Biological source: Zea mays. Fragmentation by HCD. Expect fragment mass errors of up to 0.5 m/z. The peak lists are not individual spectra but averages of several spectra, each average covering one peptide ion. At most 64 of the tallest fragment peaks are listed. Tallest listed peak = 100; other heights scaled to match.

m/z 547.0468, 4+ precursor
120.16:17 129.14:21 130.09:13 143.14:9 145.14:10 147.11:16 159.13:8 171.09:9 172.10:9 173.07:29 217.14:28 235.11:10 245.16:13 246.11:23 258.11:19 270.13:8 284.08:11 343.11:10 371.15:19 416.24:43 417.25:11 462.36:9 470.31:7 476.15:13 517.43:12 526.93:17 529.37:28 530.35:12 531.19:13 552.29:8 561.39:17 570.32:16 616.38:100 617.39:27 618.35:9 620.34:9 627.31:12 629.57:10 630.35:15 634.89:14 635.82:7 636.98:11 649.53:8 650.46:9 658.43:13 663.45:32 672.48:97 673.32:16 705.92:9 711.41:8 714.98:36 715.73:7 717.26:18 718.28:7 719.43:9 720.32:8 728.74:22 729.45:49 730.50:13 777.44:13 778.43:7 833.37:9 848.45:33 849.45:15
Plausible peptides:
1. ATDKDWPHTSFGILSLGLVK (99%)
Molecular formula: C101H157N25O29
Calculated mass: 2184.1579 Da
Bond coverage: 12 of 19
Order not shown by the fragments: A1-T2, D3-D5, P7-H8, F11-G12, L16-L18
Fragment ions: 616.38 = y6, 672.48 = b12^2+, 729.45 = y7, 416.24 = y4 or b4, 663.45 = b12-H2O^2+, 173.07 = b2, 529.37 = y5, 617.39 = y6 iso1, 246.11 = y2, 728.74 = b13^2+, 717.26 = b6, 561.39 = b10-H2O^2+, 526.93 = b9^2+, 120.16 = imm. F, 570.32 = b10^2+, 147.11 = y1, 634.89 = b11-H2O^2+, 730.50 = y7 iso1, 476.15 = b8^2+, 531.19 = b5, 530.35 = y5 iso1, 270.13 = b3-H2O, 159.13 = imm. W, 711.41 = y7-H2O, 718.28 = b6 iso1